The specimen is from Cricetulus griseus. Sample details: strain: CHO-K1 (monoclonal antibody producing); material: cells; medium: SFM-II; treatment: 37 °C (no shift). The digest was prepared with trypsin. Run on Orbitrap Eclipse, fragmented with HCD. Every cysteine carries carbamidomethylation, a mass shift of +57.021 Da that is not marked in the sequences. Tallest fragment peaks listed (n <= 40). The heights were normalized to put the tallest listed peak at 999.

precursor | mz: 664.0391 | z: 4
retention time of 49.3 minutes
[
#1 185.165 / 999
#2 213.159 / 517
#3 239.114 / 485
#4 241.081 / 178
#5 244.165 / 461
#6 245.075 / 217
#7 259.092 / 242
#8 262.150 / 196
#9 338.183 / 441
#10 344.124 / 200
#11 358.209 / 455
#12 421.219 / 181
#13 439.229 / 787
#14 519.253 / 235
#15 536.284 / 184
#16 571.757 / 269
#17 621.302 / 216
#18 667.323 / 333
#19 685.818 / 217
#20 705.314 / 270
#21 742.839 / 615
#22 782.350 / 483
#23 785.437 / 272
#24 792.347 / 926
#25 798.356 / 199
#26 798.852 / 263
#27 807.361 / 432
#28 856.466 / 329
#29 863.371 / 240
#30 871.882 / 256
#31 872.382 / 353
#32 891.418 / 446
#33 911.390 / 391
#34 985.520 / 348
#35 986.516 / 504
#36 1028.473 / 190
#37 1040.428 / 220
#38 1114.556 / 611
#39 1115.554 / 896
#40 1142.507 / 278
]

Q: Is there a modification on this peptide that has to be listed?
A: No, nothing to report.

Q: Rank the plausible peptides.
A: THVTPMDEEENEVNHVSGEQESR
Assignment confidence: 99%

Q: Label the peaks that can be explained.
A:
mz,ion
792.35,y7+
439.23,b4+
742.84,y13++
239.11,b2+
782.35,b7+
891.42,y8+
338.18,b3+
807.36,y14++
911.39,b8+
872.38,y15++ isotope
667.32,b6+
1142.51,y10+
705.31,y6+
571.76,y10++
798.85,y14-NH3++
871.88,y15++
259.09,internal EE
863.37,y15-NH3++
519.25,y4+
1040.43,b9+
245.08,internal DE
685.82,y12++
621.30,y11++
798.36,y14-H2O++
262.15,y2+
1028.47,y9+
536.28,b5+
421.22,b4-H2O+
241.08,internal EE-H2O

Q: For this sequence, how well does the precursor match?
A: Theory gives m/z 664.0412; the error is then -3.2 ppm.